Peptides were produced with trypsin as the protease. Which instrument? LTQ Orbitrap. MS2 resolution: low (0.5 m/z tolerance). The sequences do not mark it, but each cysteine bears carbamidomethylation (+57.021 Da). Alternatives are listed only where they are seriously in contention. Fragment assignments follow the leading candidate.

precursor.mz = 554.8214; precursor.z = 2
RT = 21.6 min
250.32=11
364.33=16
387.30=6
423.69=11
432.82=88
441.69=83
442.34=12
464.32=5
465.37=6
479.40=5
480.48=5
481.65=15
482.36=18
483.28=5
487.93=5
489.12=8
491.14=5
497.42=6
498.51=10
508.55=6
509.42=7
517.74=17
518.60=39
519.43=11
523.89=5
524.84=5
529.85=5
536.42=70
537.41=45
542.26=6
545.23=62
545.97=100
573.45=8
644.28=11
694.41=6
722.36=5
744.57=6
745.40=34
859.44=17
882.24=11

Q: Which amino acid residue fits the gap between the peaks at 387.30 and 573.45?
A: Gap of 186.15 observed, consistent with residue mass 186.08 for tryptophan (W).

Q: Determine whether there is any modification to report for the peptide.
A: Yes, it carries a heavy SILAC label on K9.

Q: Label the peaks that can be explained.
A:
| m/z | ion |
|---|---|
| 250.32 | y2 |
| 387.30 | y3 |
| 573.45 | y4 |
| 644.28 | y5 |
| 745.40 | y6 |
| 882.24 | y7 |
| 441.69 | y7^2+ |
| 498.51 | y8^2+ |
| 364.33 | b3 |
| 465.37 | b4 |
| 536.42 | b5 |
| 722.36 | b6 |
| 859.44 | b7 |
| 694.41 | a6 |
| 545.97 | precursor-H2O^2+ |

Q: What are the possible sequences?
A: ILHTAWHPK[Label:13C(6)] [99%]

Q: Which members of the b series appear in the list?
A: b3, b4, b5, b6 and b7.

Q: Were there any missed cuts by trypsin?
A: No.

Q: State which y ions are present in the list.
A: y2, y3, y4, y5, y6, y7 and y8.

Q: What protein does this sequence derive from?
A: Serine/threonine-protein phosphatase 2A 55 kDa regulatory subunit B alpha isoform (Ppp2r2a, Q6P1F6), residues 419 to 427.